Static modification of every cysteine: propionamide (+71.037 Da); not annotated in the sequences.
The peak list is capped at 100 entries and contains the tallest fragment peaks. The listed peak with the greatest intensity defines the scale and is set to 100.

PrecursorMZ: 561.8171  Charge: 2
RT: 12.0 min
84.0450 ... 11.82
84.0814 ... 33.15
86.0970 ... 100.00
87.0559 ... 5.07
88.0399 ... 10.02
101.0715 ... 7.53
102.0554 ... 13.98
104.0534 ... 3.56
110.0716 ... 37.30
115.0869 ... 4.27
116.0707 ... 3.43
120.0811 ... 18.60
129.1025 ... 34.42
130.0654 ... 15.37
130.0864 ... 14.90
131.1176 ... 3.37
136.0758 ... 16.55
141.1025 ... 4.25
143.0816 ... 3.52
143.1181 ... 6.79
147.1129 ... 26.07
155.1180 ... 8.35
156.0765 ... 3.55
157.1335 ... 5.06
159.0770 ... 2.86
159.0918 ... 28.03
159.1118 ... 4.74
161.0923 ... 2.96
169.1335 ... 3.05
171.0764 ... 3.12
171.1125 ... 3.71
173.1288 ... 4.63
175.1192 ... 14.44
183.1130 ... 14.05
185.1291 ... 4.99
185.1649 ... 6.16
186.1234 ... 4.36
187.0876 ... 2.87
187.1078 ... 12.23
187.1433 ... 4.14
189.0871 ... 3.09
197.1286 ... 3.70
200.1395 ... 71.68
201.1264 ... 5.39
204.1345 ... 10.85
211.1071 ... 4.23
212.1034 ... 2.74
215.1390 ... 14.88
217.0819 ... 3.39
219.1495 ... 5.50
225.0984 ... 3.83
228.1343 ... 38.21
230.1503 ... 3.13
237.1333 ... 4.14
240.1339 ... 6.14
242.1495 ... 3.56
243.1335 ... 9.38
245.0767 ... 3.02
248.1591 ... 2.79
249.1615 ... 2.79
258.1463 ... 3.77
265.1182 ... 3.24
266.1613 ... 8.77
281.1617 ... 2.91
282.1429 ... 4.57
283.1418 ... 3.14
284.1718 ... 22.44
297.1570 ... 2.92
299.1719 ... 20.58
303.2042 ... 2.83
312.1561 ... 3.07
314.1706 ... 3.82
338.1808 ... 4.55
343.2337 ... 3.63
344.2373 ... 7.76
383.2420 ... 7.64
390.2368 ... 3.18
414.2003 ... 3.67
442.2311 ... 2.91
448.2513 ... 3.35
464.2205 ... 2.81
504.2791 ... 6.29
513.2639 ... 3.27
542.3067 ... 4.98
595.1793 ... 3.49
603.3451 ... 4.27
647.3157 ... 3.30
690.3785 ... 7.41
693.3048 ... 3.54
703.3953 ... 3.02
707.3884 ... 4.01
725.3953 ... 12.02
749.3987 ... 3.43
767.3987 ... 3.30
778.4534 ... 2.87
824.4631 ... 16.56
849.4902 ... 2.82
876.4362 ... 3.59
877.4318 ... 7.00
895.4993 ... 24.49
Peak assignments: [(84.0450, "immonium Q-NH3"), (84.0814, "immonium K-NH3"), (86.0970, "immonium L/I"), (87.0559, "a_1"), (101.0715, "immonium Q"), (110.0716, "immonium H"), (129.1025, "y_1-H2O"), (130.0864, "y_1-NH3"), (143.1181, "internal-AV-CO"), (147.1129, "y_1"), (157.1335, "internal-LA-CO"), (171.1125, "internal-AV"), (185.1291, "internal-LA"), (200.1395, "a_2"), (211.1071, "b_2-NH3"), (228.1343, "b_2"), (237.1333, "internal-VH"), (266.1613, "y_2-H2O"), (281.1617, "b_3-H2O"), (282.1429, "b_3-NH3"), (284.1718, "y_2"), (299.1719, "b_3"), (383.2420, "y_3"), (414.2003, "internal-AVS(fo)Q"), (442.2311, "internal-VS(fo)QV"), (448.2513, "y_8^2"), (513.2639, "b_5"), (707.3884, "y_6-H2O"), (725.3953, "y_6"), (824.4631, "y_7"), (895.4993, "y_8")]
Peptide call: NLAVS(fo)QVVHK
Estimated confidence: 90%
Modifications: formylation on S5; Elemental formula: C49H83N15O15; Calculated monoisotopic mass: 1121.6193 Da; Mass error: +0.3 ppm; Intensity explained: 57%; Bonds covered: 7 of 9; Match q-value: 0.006; Protein match: Alpha-1-antichymotrypsin (SERPINA3, P01011); Position in protein: 351-360; Precursor neutral mass: 1121.620 Da

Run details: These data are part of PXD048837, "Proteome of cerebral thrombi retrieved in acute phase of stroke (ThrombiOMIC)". Taxonomy: Homo sapiens. Sample details: material: cerebral thrombus; clinical group: acute ischemic stroke with large vessel occlusion; treatment: mechanical thrombectomy; extract: gel portion 130-40 kDa, in-gel tryptic digest. Digestion was done with trypsin. Fragmentation was carried out by HCD, with Q Exactive as the instrument.